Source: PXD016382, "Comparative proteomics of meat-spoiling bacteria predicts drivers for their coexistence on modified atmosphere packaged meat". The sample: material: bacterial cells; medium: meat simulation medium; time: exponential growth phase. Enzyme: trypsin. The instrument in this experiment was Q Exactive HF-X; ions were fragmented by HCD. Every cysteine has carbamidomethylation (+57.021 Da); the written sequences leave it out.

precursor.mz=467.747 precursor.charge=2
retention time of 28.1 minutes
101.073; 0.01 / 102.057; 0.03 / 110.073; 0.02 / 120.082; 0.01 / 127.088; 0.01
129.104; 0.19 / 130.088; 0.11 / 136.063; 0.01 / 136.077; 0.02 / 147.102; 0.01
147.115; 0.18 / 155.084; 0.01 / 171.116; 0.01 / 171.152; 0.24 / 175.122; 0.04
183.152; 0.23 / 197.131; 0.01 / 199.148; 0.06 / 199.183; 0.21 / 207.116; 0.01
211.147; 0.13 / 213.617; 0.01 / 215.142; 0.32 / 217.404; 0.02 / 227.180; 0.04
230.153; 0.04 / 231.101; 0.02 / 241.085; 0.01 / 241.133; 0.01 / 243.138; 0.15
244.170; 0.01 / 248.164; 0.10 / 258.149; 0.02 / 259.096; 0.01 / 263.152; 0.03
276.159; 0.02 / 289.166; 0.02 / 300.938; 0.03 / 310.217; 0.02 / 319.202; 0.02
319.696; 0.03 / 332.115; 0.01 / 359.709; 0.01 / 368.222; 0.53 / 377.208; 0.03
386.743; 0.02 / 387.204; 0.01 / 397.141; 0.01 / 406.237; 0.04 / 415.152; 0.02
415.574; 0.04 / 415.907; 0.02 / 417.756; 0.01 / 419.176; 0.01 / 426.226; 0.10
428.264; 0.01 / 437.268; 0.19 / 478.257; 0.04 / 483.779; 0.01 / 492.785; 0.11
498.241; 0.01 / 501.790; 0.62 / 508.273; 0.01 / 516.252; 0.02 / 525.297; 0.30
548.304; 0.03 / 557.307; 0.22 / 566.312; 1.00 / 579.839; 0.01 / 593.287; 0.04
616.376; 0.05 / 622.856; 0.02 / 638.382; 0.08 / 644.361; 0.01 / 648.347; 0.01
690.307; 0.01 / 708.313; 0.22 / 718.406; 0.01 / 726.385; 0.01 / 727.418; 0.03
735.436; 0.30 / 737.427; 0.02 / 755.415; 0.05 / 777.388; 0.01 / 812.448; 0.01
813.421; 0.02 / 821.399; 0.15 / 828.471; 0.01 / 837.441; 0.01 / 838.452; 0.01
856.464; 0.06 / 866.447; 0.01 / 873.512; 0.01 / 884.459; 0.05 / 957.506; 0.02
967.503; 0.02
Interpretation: ILDDTTEK (90%)
Theoretical neutral mass: 933.4655 Da; Bonds covered: 7 of 7; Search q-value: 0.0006; Measured neutral mass: 933.479 Da
Peaks accounted for: 147.115 y1 | 276.159 y2 | 377.208 y3 | 478.257 y4 | 593.287 y5 | 708.313 y6 | 821.399 y7 | 227.180 b2 | 129.104 y1-H2O | 130.088 y1-NH3 | 258.149 y2-H2O | 690.307 y6-H2O | 199.183 a2 | 102.057 imm(E)